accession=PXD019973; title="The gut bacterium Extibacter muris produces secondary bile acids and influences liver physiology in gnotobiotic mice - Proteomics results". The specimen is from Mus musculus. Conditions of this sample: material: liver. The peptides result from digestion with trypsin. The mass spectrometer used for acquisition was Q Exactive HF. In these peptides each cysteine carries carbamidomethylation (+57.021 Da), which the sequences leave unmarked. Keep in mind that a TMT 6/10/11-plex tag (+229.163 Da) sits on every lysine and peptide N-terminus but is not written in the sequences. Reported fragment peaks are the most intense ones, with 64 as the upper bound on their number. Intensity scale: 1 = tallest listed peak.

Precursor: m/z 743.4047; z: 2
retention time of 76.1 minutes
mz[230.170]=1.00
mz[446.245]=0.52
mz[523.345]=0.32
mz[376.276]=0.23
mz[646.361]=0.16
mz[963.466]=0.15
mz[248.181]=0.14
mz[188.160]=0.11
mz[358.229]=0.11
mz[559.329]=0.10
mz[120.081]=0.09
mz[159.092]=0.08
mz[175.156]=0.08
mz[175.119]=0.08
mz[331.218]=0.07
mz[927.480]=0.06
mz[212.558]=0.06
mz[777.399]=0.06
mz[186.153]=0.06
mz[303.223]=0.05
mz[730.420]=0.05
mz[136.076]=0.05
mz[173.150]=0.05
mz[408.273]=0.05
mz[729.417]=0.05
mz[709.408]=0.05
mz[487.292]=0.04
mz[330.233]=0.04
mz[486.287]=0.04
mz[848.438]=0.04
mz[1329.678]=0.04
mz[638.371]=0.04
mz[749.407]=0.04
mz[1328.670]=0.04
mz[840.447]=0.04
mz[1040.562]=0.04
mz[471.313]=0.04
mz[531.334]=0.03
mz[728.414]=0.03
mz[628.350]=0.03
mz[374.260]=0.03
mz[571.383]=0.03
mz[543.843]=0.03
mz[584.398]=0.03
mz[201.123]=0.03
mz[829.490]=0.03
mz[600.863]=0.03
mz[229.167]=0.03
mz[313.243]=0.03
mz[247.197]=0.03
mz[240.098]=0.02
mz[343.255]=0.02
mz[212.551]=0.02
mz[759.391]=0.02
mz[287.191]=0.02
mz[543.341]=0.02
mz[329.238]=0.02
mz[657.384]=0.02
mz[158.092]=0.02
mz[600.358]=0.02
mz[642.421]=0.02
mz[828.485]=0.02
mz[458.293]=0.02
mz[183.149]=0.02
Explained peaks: immonium F 120.08 | internal IS 201.12 | cleaved tag 230.17 | a1 303.22 | b1 331.22 | y1 376.28 | b2 446.25 | y2 523.35 | a3 531.33 | b3 559.33 | b4-H2O 628.35 | y3 638.37 | b4 646.36 | y4 709.41 | a5 749.41 | b5-H2O 759.39 | b5 777.40 | y5 840.45 | b6 848.44 | y6 927.48 | b7 963.47 | y7 1040.56
Proposed sequence: TDISMADFK - 99%
Modified residues: only the fixed ones | Molecular formula: C60[13C]8H110N12[15N]2O20S | Precursor error: -0.1 ppm | Intensity explained: 64% | Bond coverage: 8 of 8 | Protein match: Polymeric immunoglobulin receptor (Pigr, O70570) | Neutral mass: 1484.795 Da